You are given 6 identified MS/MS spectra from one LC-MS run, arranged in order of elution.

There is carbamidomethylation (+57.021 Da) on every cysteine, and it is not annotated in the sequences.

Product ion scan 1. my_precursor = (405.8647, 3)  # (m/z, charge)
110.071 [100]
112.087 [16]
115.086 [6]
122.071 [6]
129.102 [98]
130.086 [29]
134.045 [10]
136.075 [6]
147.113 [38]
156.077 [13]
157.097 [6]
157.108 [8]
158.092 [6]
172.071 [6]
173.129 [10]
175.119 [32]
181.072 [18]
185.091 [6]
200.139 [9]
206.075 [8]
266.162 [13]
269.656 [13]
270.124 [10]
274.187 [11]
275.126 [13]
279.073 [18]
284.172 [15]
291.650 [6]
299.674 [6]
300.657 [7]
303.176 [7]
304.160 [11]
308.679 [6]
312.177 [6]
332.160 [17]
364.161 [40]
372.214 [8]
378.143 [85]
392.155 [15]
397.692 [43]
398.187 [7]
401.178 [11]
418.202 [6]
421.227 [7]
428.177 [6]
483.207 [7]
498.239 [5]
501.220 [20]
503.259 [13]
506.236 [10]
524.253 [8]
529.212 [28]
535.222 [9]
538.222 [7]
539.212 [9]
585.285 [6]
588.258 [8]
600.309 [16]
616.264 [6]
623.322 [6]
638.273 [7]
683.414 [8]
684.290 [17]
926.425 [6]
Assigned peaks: 175.119 (y(1)), 312.177 (y(2)), 588.258 (y(4)), 157.097 (b(3)^2), 157.108 (y(1)-18), 158.092 (y(1)-17), 623.322 (y(5)-64), 110.071 (Imm-H), 112.087 (Imm-R-17)
Top hit: KPSSEVEM(+15.99)HR (confidence 0.90)
Modified residues: oxidation on M8; Precursor error: +0.7 ppm; Share of listed intensity explained: 18%; Order not fixed by the main ion series: K1-S3, S4-V6, E7-M8

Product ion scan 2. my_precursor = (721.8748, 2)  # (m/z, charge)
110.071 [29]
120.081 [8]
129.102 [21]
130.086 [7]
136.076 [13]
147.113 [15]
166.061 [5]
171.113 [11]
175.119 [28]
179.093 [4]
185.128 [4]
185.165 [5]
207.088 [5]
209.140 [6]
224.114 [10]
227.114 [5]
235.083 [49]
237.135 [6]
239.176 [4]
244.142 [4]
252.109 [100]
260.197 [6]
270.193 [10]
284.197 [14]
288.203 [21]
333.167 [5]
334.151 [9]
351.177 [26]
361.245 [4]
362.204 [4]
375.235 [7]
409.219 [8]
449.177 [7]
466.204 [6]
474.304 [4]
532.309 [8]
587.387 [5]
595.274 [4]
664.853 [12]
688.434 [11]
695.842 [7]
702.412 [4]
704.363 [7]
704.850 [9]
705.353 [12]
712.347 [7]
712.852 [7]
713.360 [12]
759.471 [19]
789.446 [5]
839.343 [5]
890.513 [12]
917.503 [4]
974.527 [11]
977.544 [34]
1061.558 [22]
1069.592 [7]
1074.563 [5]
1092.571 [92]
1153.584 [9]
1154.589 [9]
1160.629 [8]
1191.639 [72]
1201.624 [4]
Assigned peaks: 175.119 (y(1)), 288.203 (y(2)), 375.235 (y(3)), 474.304 (y(4)), 587.387 (y(5)), 688.434 (y(6)), 759.471 (y(7)), 890.513 (y(8)), 977.544 (y(9)), 1092.571 (y(10)), 1191.639 (y(11)), 664.853 (y(12)^2), 252.109 (b(2)), 351.177 (b(3)), 466.204 (b(4)), 270.193 (y(2)-18), 1074.563 (y(10)-18), 235.083 (b(2)-17), 333.167 (b(3)-18), 334.151 (b(3)-17), 449.177 (b(4)-17), 839.343 (b(8)-17), 224.114 (a(2)), 713.360 (p-17^2), 209.140 (int(HV-28)), 237.135 (int(HV)), 110.071 (Imm-H)
Top hit: NHVDSMATLVSIR (confidence 0.99)
Modified residues: none; Precursor error: +0.2 ppm; Share of listed intensity explained: 68%; Order not fixed by the main ion series: none
Apparently also in the isolation window: VAIVSGGASGIGLGTGK, 2+, precursor 722.41. Ions: 147.113 (y(1)), 171.113 (b(2)), 284.197 (b(3)), 362.204 (y(4)), 532.309 (y(6)), 702.412 (y(8)), 789.446 (y(9)), 917.503 (y(11)), 974.527 (y(12)), 1061.558 (y(13)), 1160.629 (y(14))

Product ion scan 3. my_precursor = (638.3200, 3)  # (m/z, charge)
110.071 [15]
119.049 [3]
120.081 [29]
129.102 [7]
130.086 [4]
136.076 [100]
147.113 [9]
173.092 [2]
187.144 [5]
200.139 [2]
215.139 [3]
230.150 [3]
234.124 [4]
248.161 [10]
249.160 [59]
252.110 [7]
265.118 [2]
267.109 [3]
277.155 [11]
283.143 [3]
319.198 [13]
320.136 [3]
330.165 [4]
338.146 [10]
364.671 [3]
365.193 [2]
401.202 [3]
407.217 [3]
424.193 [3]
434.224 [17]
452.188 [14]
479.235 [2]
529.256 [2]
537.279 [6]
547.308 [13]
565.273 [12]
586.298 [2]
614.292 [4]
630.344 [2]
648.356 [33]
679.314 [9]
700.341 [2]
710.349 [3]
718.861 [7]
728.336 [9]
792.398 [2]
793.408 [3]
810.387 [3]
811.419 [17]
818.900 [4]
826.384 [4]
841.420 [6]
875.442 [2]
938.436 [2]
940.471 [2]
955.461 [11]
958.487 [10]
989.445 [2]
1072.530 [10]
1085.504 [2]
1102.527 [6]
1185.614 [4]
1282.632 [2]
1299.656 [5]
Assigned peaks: 147.113 (y(1)), 248.161 (y(2)), 319.198 (y(3)), 434.224 (y(4)), 547.308 (y(5)), 648.356 (y(6)), 811.419 (y(7)), 958.487 (y(8)), 1072.530 (y(9)), 1185.614 (y(10)), 1299.656 (y(11)), 718.861 (y(12)^2), 818.900 (y(14)^2), 875.442 (y(15)^2), 277.155 (b(2)), 614.292 (b(5)), 728.336 (b(6)), 364.671 (b(6)^2), 841.420 (b(7)), 955.461 (b(8)), 1102.527 (b(9)), 129.102 (y(1)-18), 130.086 (y(1)-17), 230.150 (y(2)-18), 630.344 (y(6)-18), 793.408 (y(7)-18), 940.471 (y(8)-18), 1282.632 (y(11)-17), 710.349 (y(12)-17^2), 810.387 (y(14)-17^2), 938.436 (b(8)-17), 1085.504 (b(9)-17), 249.160 (a(2)), 586.298 (a(5)), 700.341 (a(6)), 173.092 (int(AT)), 187.144 (int(TI-28)), 215.139 (int(TI)), 252.110 (int(HN)), 265.118 (int(YT)), 267.109 (int(EH)), 320.136 (int(AEH-18)), 330.165 (int(TID)), 338.146 (int(AEH)), 365.193 (int(HNI)), 401.202 (int(TIDA)), 452.188 (int(AEHN)), 479.235 (int(HNIN)), 110.071 (Imm-H), 120.081 (Imm-F), 136.076 (Imm-Y)
Top hit: YIAEHNINFYTIDATK (confidence 0.99)
Modified residues: none; Precursor error: +0.8 ppm; Share of listed intensity explained: 90%; Order not fixed by the main ion series: A3-E4

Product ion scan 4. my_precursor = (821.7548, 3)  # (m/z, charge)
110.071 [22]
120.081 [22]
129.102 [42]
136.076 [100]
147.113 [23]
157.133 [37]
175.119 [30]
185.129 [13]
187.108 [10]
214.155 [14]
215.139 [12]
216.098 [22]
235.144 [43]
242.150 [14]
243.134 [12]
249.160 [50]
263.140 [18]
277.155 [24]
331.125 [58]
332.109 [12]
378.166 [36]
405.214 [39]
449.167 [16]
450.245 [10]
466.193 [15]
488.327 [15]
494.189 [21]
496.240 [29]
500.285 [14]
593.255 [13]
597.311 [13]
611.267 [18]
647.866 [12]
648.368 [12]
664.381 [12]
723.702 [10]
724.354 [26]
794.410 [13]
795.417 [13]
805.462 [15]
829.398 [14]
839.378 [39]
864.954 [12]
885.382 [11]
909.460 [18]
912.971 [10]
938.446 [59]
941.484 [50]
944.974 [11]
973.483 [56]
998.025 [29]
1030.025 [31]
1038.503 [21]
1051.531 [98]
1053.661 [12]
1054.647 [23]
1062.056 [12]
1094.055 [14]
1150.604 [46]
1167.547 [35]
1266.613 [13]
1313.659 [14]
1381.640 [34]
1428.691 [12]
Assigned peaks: 175.119 (y(1)), 647.866 (y(11)^2), 864.954 (y(15)^2), 944.974 (y(16)^2), 973.483 (y(17)^2), 1030.025 (y(18)^2), 1094.055 (y(19)^2), 1150.604 (y(20)^2), 277.155 (b(2)), 405.214 (b(3)), 912.971 (y(16)-64^2), 941.484 (y(17)-64^2), 998.025 (y(18)-64^2), 1062.056 (y(19)-64^2), 500.285 (b(4)-18), 249.160 (a(2)), 136.076 (Imm-Y), 648.368 (y(11)^2+i)
Top hit: YLQIGCSVM(+15.99)TPNPNRLDLLSR (confidence 0.90)
Modified residues: oxidation on M9; Precursor error: +0.6 ppm; Share of listed intensity explained: 34%; Order not fixed by the main ion series: S7-T10, P11-S20
Apparently also in the isolation window: TNDYVIVDIDGYEK, 2+, precursor 822.39. Ions: 147.113 (y(1)), 216.098 (b(2)), 331.125 (b(3)), 494.189 (b(4)), 496.240 (y(4)), 593.255 (b(5)), 611.267 (y(5)), 724.354 (y(6)), 839.378 (y(7)), 938.446 (y(8)), 1051.531 (y(9)), 1313.659 (y(11)), 1428.691 (y(12))

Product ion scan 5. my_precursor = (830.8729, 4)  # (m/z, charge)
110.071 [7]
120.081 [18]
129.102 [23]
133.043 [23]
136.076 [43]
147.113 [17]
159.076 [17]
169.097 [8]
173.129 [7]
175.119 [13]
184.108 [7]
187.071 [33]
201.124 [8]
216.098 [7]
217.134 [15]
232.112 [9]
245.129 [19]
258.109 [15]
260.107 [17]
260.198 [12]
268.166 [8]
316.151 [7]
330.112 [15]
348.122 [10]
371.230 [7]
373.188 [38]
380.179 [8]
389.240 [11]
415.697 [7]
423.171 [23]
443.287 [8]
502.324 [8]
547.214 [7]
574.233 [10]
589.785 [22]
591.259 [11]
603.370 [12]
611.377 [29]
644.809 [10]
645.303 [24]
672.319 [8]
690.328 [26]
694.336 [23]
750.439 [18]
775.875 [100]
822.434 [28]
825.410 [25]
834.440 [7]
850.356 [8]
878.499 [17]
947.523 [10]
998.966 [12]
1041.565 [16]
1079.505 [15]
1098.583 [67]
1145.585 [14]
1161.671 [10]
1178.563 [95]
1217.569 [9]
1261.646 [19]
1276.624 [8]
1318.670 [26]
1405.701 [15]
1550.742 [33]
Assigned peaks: 175.119 (y(1)), 694.336 (y(5)), 822.434 (y(6)), 1178.563 (y(10)), 589.785 (y(10)^2), 1550.742 (y(13)), 775.875 (y(13)^2), 825.410 (y(14)^2), 998.966 (y(17)^2), 260.107 (b(2)), 423.171 (b(3)), 591.259 (b(5)), 690.328 (b(6)), 850.356 (b(7)), 644.809 (y(11)-18^2), 645.303 (y(11)-17^2), 574.233 (b(5)-17), 672.319 (b(6)-18), 232.112 (a(2)), 159.076 (int(AS)), 169.097 (int(PA)), 217.134 (int(PF-28)), 245.129 (int(PF)), 268.166 (int(PAV)), 316.151 (int(VDT)), 330.112 (int(DTM-18)), 348.122 (int(DTM)), 373.188 (int(PFQ)), 120.081 (Imm-F), 133.043 (Imm-C(cam)), 136.076 (Imm-Y)
Top hit: QMYPAVCASCGVDTMVPFQPSGDKPVYCR (confidence 0.90)
Modified residues: only the fixed ones; Precursor error: +1.0 ppm; Share of listed intensity explained: 60%; Order not fixed by the main ion series: Q1-M2, P4-A5, A8-V12, D13-M15, P17-Q19, P20-D23, P25-C28

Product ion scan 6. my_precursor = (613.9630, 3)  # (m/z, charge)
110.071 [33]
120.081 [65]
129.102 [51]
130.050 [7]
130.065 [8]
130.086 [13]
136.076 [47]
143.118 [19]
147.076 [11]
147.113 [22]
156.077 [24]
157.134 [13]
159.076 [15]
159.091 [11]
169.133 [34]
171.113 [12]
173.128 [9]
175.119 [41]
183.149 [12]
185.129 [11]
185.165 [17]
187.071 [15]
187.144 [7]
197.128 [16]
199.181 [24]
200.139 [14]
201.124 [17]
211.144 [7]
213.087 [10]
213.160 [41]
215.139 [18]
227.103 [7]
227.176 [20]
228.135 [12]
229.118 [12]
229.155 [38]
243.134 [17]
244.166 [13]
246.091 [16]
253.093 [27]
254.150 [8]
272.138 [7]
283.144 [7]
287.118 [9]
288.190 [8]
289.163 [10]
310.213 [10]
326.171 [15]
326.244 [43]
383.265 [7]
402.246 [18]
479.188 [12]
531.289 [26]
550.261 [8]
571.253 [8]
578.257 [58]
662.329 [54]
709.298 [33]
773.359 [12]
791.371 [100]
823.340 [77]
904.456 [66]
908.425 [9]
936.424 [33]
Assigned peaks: 175.119 (y(1)), 289.163 (y(2)), 402.246 (y(3)), 531.289 (y(4)), 662.329 (y(5)), 791.371 (y(6)), 904.456 (y(7)), 253.093 (b(2)), 479.188 (b(4)), 578.257 (b(5)), 709.298 (b(6)), 823.340 (b(7)), 936.424 (b(8)), 272.138 (y(2)-17), 773.359 (y(6)-18), 550.261 (a(5)), 908.425 (a(8)), 199.181 (int(II-28)), 200.139 (int(NI-28)), 201.124 (int(EV-28)), 213.087 (int(DP)), 215.139 (int(IE-28)), 227.103 (int(PE)), 227.176 (int(II)), 228.135 (int(NI)), 229.118 (int(EV)), 243.134 (int(IE)), 246.091 (int(MN)), 326.171 (int(PEV)), 571.253 (int(PEVMN)), 110.071 (Imm-H)
Top hit: HDPEVMNIIEMELNR (confidence 0.99)
Modified residues: none; Precursor error: +0.9 ppm; Share of listed intensity explained: 56%; Order not fixed by the main ion series: H1-D2, P3-E4

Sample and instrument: Digested with trypsin. Spectra from Orbitrap Exploris 480, fragmentation method HCD.